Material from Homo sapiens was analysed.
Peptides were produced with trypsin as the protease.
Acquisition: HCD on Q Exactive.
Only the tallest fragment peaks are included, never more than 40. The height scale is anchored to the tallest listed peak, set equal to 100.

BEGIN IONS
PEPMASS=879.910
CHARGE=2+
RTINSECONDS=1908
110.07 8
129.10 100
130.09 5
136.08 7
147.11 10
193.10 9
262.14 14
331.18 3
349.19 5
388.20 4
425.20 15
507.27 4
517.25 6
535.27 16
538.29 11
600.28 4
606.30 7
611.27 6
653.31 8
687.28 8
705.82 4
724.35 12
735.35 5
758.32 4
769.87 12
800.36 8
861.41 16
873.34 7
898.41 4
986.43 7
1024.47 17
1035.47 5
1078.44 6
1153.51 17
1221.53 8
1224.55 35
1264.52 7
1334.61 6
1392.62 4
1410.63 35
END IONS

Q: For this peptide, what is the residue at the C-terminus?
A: Lysine, K.

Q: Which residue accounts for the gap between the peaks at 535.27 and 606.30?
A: Between the peaks lies a gap of 71.03, matching alanine (A), for which the residue mass is 71.04.

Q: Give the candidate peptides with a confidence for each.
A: GYKWAEYHADIYDK
Posterior probability: 99%

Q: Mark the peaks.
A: [(110.07, "immonium H"), (129.10, "y1-H2O"), (130.09, "y1-NH3"), (136.08, "immonium Y"), (147.11, "y1"), (193.10, "a2"), (262.14, "y2"), (331.18, "b3-H2O"), (349.19, "b3"), (425.20, "y3"), (507.27, "a4"), (517.25, "b4-H2O"), (535.27, "b4"), (538.29, "y4"), (606.30, "b5"), (611.27, "b10(2+)"), (653.31, "y5"), (705.82, "y11(2+)"), (724.35, "y6"), (735.35, "b6"), (769.87, "y12(2+)"), (861.41, "y7"), (898.41, "b7"), (1024.47, "y8"), (1035.47, "b8"), (1153.51, "y9"), (1221.53, "b10"), (1224.55, "y10"), (1334.61, "b11"), (1392.62, "y11-H2O"), (1410.63, "y11")]